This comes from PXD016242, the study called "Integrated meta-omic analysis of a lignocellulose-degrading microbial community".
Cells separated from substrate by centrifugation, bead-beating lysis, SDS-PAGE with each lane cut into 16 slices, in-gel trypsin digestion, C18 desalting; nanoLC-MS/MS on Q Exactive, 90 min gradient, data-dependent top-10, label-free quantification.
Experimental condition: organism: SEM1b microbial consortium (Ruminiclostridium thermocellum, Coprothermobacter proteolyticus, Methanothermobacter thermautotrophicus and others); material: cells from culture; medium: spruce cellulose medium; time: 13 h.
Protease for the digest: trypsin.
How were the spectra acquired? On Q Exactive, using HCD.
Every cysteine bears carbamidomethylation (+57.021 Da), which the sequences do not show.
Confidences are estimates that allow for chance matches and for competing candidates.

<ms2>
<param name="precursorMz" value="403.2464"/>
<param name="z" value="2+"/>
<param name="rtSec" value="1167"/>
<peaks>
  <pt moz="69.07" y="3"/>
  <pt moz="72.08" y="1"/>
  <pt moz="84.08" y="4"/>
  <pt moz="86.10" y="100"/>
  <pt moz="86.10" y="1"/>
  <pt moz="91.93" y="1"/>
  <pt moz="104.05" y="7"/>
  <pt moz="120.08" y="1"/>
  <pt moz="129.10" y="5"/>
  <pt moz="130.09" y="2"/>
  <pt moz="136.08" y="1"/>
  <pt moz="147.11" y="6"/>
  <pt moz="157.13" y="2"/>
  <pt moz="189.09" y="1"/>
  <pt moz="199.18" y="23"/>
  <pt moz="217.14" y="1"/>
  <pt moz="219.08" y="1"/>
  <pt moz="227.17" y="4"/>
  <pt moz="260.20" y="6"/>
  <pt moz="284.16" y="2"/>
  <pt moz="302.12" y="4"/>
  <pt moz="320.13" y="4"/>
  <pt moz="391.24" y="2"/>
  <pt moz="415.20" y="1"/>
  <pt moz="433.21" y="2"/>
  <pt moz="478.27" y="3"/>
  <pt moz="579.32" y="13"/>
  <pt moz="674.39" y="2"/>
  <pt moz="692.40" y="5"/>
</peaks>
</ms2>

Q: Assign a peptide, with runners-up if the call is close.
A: ILTSMLK
Probability correct: 0.99
Other contenders: -

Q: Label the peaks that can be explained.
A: 84.08 (imm K-NH3), 86.10 (imm L/I), 104.05 (imm M), 129.10 (y(1)-H2O+), 130.09 (y(1)-NH3+), 147.11 (y(1)+), 189.09 (int(TS)), 199.18 (a(2)+), 219.08 (int(SM)), 227.17 (b(2)+), 260.20 (y(2)+), 302.12 (int(TSM-H2O)), 320.13 (int(TSM)), 391.24 (y(3)+), 433.21 (int(LTSM)), 478.27 (y(4)+), 579.32 (y(5)+), 674.39 (y(6)-H2O+), 692.40 (y(6)+)